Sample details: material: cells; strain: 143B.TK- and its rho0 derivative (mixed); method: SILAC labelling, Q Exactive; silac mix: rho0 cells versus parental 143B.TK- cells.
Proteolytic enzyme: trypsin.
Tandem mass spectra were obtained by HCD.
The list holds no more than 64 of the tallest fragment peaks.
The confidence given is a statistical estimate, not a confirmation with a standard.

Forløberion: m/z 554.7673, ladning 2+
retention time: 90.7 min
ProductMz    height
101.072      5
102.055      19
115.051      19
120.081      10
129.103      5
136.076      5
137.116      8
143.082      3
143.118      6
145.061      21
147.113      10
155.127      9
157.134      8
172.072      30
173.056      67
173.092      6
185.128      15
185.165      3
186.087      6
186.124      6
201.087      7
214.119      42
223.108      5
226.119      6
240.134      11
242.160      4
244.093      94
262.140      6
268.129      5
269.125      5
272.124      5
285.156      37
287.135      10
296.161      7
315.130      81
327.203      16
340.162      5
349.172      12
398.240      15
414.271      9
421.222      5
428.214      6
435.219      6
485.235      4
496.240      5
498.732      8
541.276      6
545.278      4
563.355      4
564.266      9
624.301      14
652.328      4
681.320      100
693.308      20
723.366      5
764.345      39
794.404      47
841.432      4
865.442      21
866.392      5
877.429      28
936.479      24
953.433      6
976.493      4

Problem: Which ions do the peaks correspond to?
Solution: immonium E at 102.055, immonium F at 120.081, y_1-H2O at 129.103, int AA at 143.082, a_1 at 145.061, y_1 at 147.113, int AL-CO at 157.134, b_1 at 173.056, int AL at 185.128, int GAG at 186.087, b_2 at 244.093, y_2 at 262.140, y_5-H2O^2 at 268.129, a_3 at 287.135, b_3 at 315.130, y_3 at 349.172, b_4 at 428.214, b_5 at 485.235, y_4 at 496.240, y_6 at 624.301, y_7 at 681.320, y_8 at 794.404, y_9 at 865.442, y_10 at 936.479

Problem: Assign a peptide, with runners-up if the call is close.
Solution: (carb)-EAALGAGFSDK
Assignment confidence: 0.99

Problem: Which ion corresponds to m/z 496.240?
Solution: The ion observed at m/z 496.240 is y_4. It represents the last 4 residues (FSDK), charge 1+.

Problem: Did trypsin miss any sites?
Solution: Zero missed sites.

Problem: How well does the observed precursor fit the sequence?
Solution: We calculate m/z 554.7671, so the error is +0.4 ppm.